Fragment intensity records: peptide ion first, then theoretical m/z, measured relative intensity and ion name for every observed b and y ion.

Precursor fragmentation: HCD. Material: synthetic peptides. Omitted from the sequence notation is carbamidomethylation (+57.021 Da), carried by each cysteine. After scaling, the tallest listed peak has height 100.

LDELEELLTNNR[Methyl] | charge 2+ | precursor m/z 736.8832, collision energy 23
    mz[229.118] = 17 (b2)
    mz[303.178] = 14 (y2)
    mz[358.161] = 54 (b3)
    mz[417.220] = 26 (y3)
    mz[471.245] = 26 (b4)
    mz[518.268] = 100 (y4)
    mz[600.288] = 26 (b5)
    mz[622.828] = 7 (y10^2)
    mz[631.352] = 92 (y5)
    mz[680.341] = 4 (y11^2)
    mz[729.330] = 39 (b6)
    mz[744.436] = 55 (y6)
    mz[842.414] = 47 (b7)
    mz[873.479] = 69 (y7)
    mz[955.498] = 17 (b8)
    mz[1002.521] = 72 (y8)
    mz[1056.546] = 7 (b9)
    mz[1115.605] = 18 (y9)
    mz[1244.648] = 4 (y10)

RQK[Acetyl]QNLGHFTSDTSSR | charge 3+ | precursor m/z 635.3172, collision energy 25
    mz[175.119] = 3 (y1)
    mz[349.183] = 3 (y3)
    mz[405.733] = 4 (b6^2)
    mz[450.231] = 34 (y4)
    mz[502.773] = 100 (b8^2)
    mz[519.236] = 31 (y9^2)
    mz[547.747] = 14 (y10^2)
    mz[565.258] = 4 (y5)
    mz[576.307] = 61 (b9^2)
    mz[604.289] = 3 (y11^2)
    mz[626.831] = 32 (b10^2)
    mz[652.290] = 20 (y6)
    mz[697.374] = 11 (b5)
    mz[727.860] = 46 (b12^2)
    mz[753.337] = 57 (y7)
    mz[778.384] = 2 (b13^2)
    mz[810.458] = 13 (b6)
    mz[867.480] = 34 (b7)
    mz[900.406] = 60 (y8)
    mz[1037.465] = 3 (y9)
    mz[1094.486] = 11 (y10)

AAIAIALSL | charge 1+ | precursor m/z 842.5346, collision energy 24
    mz[256.166] = 4 (b3)
    mz[327.203] = 27 (b4)
    mz[332.218] = 1 (y3)
    mz[403.255] = 2 (y4)
    mz[440.287] = 33 (b5)
    mz[511.324] = 100 (b6)
    mz[516.339] = 6 (y5)
    mz[587.376] = 3 (y6)
    mz[624.408] = 55 (b7)
    mz[700.460] = 1 (y7)
    mz[711.440] = 31 (b8)

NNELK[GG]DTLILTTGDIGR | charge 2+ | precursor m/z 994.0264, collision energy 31
    mz[175.119] = 7 (y1)
    mz[229.093] = 48 (b2)
    mz[232.140] = 12 (y2)
    mz[345.224] = 37 (y3)
    mz[358.136] = 66 (b3)
    mz[460.251] = 3 (y4)
    mz[471.220] = 17 (b4)
    mz[517.273] = 18 (y5)
    mz[618.321] = 30 (y6)
    mz[713.358] = 14 (b5)
    mz[719.368] = 68 (y7)
    mz[758.920] = 6 (y13^2)
    mz[815.462] = 6 (y14^2)
    mz[828.385] = 7 (b6)
    mz[832.452] = 100 (y8)
    mz[879.983] = 2 (y15^2)
    mz[929.432] = 7 (b7)
    mz[937.005] = 17 (y16^2)
    mz[945.536] = 63 (y9)
    mz[1042.516] = 10 (b8)
    mz[1058.620] = 33 (y10)
    mz[1155.600] = 9 (b9)
    mz[1159.668] = 38 (y11)
    mz[1268.684] = 4 (b10)
    mz[1274.695] = 76 (y12)
    mz[1516.833] = 34 (y13)
    mz[1629.917] = 8 (y14)

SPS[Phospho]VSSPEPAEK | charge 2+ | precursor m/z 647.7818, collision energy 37
    mz[147.113] = 10 (y1)
    mz[185.092] = 10 (b2)
    mz[276.155] = 13 (y2)
    mz[335.674] = 2 (y6^2)
    mz[347.193] = 7 (y3)
    mz[352.090] = 4 (b3)
    mz[444.245] = 100 (y4)
    mz[573.288] = 3 (y5)
    mz[670.341] = 41 (y6)
    mz[757.373] = 19 (y7)
    mz[844.405] = 47 (y8)
    mz[943.473] = 18 (y9)

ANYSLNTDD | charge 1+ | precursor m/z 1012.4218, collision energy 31
    mz[186.087] = 100 (b2)
    mz[249.072] = 10 (y2)
    mz[349.151] = 52 (b3)
    mz[350.119] = 23 (y3)
    mz[436.183] = 47 (b4)
    mz[464.162] = 20 (y4)
    mz[549.267] = 16 (b5)
    mz[663.310] = 21 (b6)

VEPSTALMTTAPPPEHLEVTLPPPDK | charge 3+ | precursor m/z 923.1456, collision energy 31
    mz[147.113] = 3 (y1)
    mz[229.118] = 15 (b2)
    mz[359.193] = 10 (y3)
    mz[456.245] = 38 (y4)
    mz[553.298] = 93 (y5)
    mz[585.288] = 3 (b6)
    mz[623.346] = 4 (y11^2)
    mz[666.382] = 4 (y6)
    mz[698.372] = 3 (b7)
    mz[736.393] = 7 (y13^2)
    mz[784.920] = 37 (y14^2)
    mz[829.412] = 2 (b8)
    mz[833.446] = 100 (y15^2)
    mz[866.498] = 5 (y8)
    mz[868.965] = 9 (y16^2)
    mz[919.488] = 8 (y17^2)
    mz[970.012] = 10 (y18^2)
    mz[995.541] = 6 (y9)
    mz[1035.532] = 9 (y19^2)
    mz[1092.074] = 2 (y20^2)
    mz[1108.625] = 5 (y10)
    mz[1127.593] = 3 (y21^2)
    mz[1245.684] = 4 (y11)
    mz[1471.779] = 8 (y13)
    mz[1568.832] = 11 (y14)
    mz[1665.885] = 20 (y15)
    mz[1736.922] = 2 (y16)

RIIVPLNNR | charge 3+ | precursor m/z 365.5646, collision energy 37
    mz[175.119] = 27 (y1)
    mz[270.192] = 43 (b2)
    mz[289.162] = 9 (y2)
    mz[307.174] = 4 (y5^2)
    mz[383.277] = 100 (b3)
    mz[403.205] = 56 (y3)
    mz[482.345] = 74 (b4)
    mz[516.289] = 51 (y4)
    mz[613.342] = 62 (y5)

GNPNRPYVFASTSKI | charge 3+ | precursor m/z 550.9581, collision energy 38
    mz[132.102] = 39 (y1)
    mz[172.072] = 100 (b2)
    mz[260.197] = 96 (y2)
    mz[347.229] = 54 (y3)
    mz[377.211] = 7 (y7^2)
    mz[448.277] = 31 (y4)
    mz[449.730] = 7 (b8^2)
    mz[508.277] = 6 (y9^2)
    mz[535.309] = 91 (y5)
    mz[539.268] = 13 (b5)
    mz[606.346] = 67 (y6)
    mz[691.875] = 7 (y12^2)
    mz[740.401] = 41 (y13^2)
    mz[753.414] = 50 (y7)
    mz[760.386] = 11 (b14^2)
    mz[799.385] = 20 (b7)
    mz[898.453] = 30 (b8)
    mz[1015.546] = 7 (y9)
    mz[1045.521] = 7 (b9)
    mz[1116.558] = 11 (b10)
    mz[1203.591] = 9 (b11)

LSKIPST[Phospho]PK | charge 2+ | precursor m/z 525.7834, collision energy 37
    mz[147.113] = 10 (y1)
    mz[201.123] = 10 (b2)
    mz[244.166] = 40 (y2)
    mz[270.181] = 3 (b5^2)
    mz[329.218] = 27 (b3)
    mz[442.302] = 31 (b4)
    mz[512.212] = 4 (y4)
    mz[609.264] = 100 (y5)
    mz[722.348] = 20 (y6)
    mz[850.443] = 6 (y7)
    mz[937.475] = 8 (y8)

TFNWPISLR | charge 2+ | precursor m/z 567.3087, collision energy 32
    mz[175.119] = 5 (y1)
    mz[249.123] = 23 (b2)
    mz[288.203] = 1 (y2)
    mz[293.190] = 2 (y5^2)
    mz[363.166] = 16 (b3)
    mz[375.235] = 5 (y3)
    mz[386.229] = 1 (y6^2)
    mz[488.319] = 5 (y4)
    mz[549.246] = 3 (b4)
    mz[585.372] = 100 (y5)
    mz[771.451] = 26 (y6)
    mz[885.494] = 50 (y7)

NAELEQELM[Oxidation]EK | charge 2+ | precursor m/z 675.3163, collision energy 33
    mz[147.113] = 12 (y1)
    mz[186.087] = 84 (b2)
    mz[276.155] = 10 (y2)
    mz[315.130] = 100 (b3)
    mz[397.192] = 1 (y6^2)
    mz[423.191] = 34 (y3)
    mz[428.214] = 11 (b4)
    mz[518.255] = 4 (y8^2)
    mz[536.275] = 23 (y4)
    mz[557.257] = 2 (b5)
    mz[665.317] = 23 (y5)
    mz[685.315] = 1 (b6)
    mz[793.376] = 29 (y6)
    mz[814.358] = 2 (b7)
    mz[922.419] = 48 (y7)
    mz[1035.503] = 41 (y8)
    mz[1164.545] = 17 (y9)
    mz[1235.582] = 1 (y10)